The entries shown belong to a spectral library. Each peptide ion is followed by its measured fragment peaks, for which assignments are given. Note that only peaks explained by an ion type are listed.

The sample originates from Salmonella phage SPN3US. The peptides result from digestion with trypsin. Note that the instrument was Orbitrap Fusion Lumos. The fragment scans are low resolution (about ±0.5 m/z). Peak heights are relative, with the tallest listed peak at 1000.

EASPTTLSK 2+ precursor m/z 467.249
[733.42,299] [y7]
[646.36,728] [y6]
[549.31,479] [y5]
[448.31,339] [y4]
[367.26,208] [y7(2+) or b4-H2O]
[347.24,215] [y3]
[323.62,829] [y6(2+)]
[270.11,190] [b3-H2O]
[234.20,389] [y2]
[201.16,314] [b2]
[183.13,306] [b2-H2O]
[173.14,1000] [a2]
[147.14,415] [y1]
Certainty: 0.99

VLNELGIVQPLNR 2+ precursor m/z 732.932
[1252.72,99] [y11]
[1138.61,91] [y10]
[1009.59,313] [y9]
[896.55,1000] [y8]
[839.49,227] [y7]
[726.47,498] [y6]
[723.93,187] [p-H2O(2+)]
[627.34,340] [y5]
[626.38,129] [b6]
[609.29,138] [b6-NH3 or y5-H2O]
[569.32,107] [b5]
[500.28,102] [y4 M+1]
[499.30,394] [y4]
[482.30,113] [y4-NH3]
[456.24,216] [b4]
[327.22,175] [b3]
[213.23,215] [b2]
[185.23,318] [a2]
[175.14,227] [y1]
Certainty: 0.99